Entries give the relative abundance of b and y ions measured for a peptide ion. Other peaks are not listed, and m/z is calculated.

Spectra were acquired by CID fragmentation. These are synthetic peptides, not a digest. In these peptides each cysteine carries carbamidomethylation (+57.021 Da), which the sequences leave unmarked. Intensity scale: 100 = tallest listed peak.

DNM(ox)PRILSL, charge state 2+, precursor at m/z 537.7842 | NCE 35
219.1339/48 "y2+"
230.0771/15 "b2+"
332.2180/7 "y3+"
372.1789/1 "b6++"
377.1125/35 "b3+"
423.2493/29 "y7++"
428.7209/15 "b7++"
445.3021/4 "y4+"
472.2369/76 "b8++"
474.1653/2 "b4+"
480.2708/9 "y8++"
601.4032/2 "y5+"
630.2664/7 "b5+"
698.4559/100 "y6+"
743.3505/18 "b6+"
845.4913/15 "y7+"
856.4346/92 "b7+"
943.4666/17 "b8+"

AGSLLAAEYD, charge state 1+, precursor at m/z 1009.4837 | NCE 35
426.1507/1 "y3+"
442.2660/3 "b5+"
497.1878/1 "y4+"
513.3031/15 "b6+"
568.2249/8 "y5+"
584.3402/21 "b7+"
681.3090/9 "y6+"
713.3828/58 "b8+"
794.3931/3 "y7+"
876.4462/100 "b9+"
881.4251/4 "y8+"
938.4465/3 "y9+"

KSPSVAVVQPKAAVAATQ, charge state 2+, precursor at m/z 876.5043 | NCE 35
248.1241/2 "y2+"
313.1870/2 "b3+"
319.1612/3 "y3+"
390.1983/4 "y4+"
400.2191/1 "b4+"
489.2667/4 "y5+"
499.2875/8 "b5+"
542.3115/3 "y11++"
560.3038/3 "y6+"
561.3375/1 "b11++"
570.3246/10 "b6+"
596.8561/2 "b12++"
631.3409/4 "y7+"
632.3746/5 "b13++"
669.3930/34 "b7+"
676.8984/1 "y14++"
681.9088/17 "b14++"
717.4274/11 "b15++"
720.4145/8 "y15++"
752.9459/33 "b16++"
759.4359/9 "y8+"
768.4614/71 "b8+"
803.4698/100 "b17++"
812.4568/17 "y17++"
856.4887/81 "y9+"
896.5200/67 "b9+"
984.5472/20 "y10+"
993.5728/4 "b10+"
1083.6157/42 "y11+"
1121.6677/10 "b11+"
1182.6841/23 "y12+"
1192.7048/10 "b12+"
1253.7212/28 "y13+"
1263.7419/14 "b13+"
1352.7897/4 "y14+"
1362.8103/28 "b14+"
1433.8475/11 "b15+"
1439.8217/2 "y15+"
1504.8846/15 "b16+"
1536.8744/6 "y16+"
1605.9323/4 "b17+"
1623.9065/2 "y17+"

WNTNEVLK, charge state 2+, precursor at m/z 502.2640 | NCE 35
147.1128/5 "y1+"
244.6576/1 "y4++"
260.1969/20 "y2+"
301.1295/25 "b2+"
301.6790/5 "y5++"
359.2653/7 "y3+"
402.1772/8 "b3+"
409.2243/10 "y7++"
488.3079/8 "y4+"
516.2201/1 "b4+"
602.3508/21 "y5+"
645.2627/3 "b5+"
703.3985/100 "y6+"
744.3311/5 "b6+"
817.4414/27 "y7+"
857.4152/13 "b7+"

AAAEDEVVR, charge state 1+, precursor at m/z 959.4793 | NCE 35
343.1612/1 "b4+"
373.2558/15 "y3+"
458.1881/3 "b5+"
502.2984/100 "y4+"
587.2308/7 "b6+"
617.3253/45 "y5+"
686.2991/13 "b7+"
746.3679/4 "y6+"
785.3676/5 "b8+"
817.4050/12 "y7+"
888.4421/5 "y8+"

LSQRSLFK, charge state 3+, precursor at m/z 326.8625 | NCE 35
201.1234/6 "b2+"
243.1452/1 "b4++"
294.1812/2 "y2+"
389.7321/31 "y6++"
433.2481/100 "y7++"